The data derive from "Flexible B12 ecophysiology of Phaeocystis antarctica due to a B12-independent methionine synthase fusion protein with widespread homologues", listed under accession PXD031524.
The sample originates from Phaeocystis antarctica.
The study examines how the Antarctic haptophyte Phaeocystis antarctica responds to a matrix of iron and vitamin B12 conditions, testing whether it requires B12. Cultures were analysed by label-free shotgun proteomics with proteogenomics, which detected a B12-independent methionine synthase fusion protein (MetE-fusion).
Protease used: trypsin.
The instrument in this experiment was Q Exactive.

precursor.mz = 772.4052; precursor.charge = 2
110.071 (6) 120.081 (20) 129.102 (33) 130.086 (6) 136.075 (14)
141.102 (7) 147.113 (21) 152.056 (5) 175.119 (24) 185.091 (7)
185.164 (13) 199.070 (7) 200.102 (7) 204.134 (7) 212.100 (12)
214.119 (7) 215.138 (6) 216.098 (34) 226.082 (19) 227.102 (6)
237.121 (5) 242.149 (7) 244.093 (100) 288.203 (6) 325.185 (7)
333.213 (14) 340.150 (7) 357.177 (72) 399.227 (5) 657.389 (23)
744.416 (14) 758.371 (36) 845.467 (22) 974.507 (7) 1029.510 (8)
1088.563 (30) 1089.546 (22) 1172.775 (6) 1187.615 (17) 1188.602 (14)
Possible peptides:
1. NELVNETSPNLSVK, near certain, 99%
Mods: none
Formula: C65H110N18O25
Error: +4.5 ppm
Explained intensity: 66%
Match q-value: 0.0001
Taxon: Phaeocystis antarctica
Measured neutral mass: 1542.796 Da
Peak annotations:
110.071 (6)[unassigned] 120.081 (20)[unassigned] 129.102 (33)[y1-H2O] 130.086 (6)[y1-NH3] 136.075 (14)[unassigned]
141.102 (7)[unassigned] 147.113 (21)[y1] 152.056 (5)[unassigned] 175.119 (24)[unassigned] 185.091 (7)[int(SP)]
185.164 (13)[unassigned] 199.070 (7)[unassigned] 200.102 (7)[unassigned] 204.134 (7)[unassigned] 212.100 (12)[int(PN)]
214.119 (7)[int(VN)] 215.138 (6)[unassigned] 216.098 (34)[a2] 226.082 (19)[b2-H2O] 227.102 (6)[unassigned]
237.121 (5)[unassigned] 242.149 (7)[unassigned] 244.093 (100)[b2] 288.203 (6)[unassigned] 325.185 (7)[int(PNL)]
333.213 (14)[y3] 340.150 (7)[b3-NH3] 357.177 (72)[b3] 399.227 (5)[unassigned] 657.389 (23)[y6]
744.416 (14)[y7] 758.371 (36)[unassigned] 845.467 (22)[y8] 974.507 (7)[y9] 1029.510 (8)[unassigned]
1088.563 (30)[y10] 1089.546 (22)[unassigned] 1172.775 (6)[unassigned] 1187.615 (17)[y11] 1188.602 (14)[unassigned]